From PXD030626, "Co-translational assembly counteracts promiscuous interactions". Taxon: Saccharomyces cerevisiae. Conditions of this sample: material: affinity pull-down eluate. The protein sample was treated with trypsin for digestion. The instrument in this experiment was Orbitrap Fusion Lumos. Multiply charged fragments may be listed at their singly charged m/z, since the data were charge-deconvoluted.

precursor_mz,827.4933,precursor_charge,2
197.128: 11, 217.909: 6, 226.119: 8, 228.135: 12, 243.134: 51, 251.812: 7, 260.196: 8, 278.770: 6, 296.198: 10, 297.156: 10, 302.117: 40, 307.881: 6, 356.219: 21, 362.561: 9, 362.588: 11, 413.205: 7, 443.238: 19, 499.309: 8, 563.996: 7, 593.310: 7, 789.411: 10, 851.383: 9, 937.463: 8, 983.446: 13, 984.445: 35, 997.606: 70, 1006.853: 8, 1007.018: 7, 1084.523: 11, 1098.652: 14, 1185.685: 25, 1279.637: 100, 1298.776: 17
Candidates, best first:
* LELLSTPQATNLLLK - 0.90
Chemical formula: C75H132N18O23
Calculated monoisotopic mass: 1652.9713 Da
Precursor mass error: +0.5 ppm
Share of listed intensity explained: 38%
Backbone bonds with an ion: 6 of 14
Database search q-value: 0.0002
Organism: Saccharomyces cerevisiae
Observed mass: 1652.972 Da
Stretches of unproven order: L1-E2, P7-L13, L14-K15
Interpreted peaks: 243.134 b2, 260.196 y2, 297.156 int(PQA), 356.219 b3, 499.309 y9(2+), 997.606 y9, 1098.652 y10, 1185.685 y11, 1298.776 y12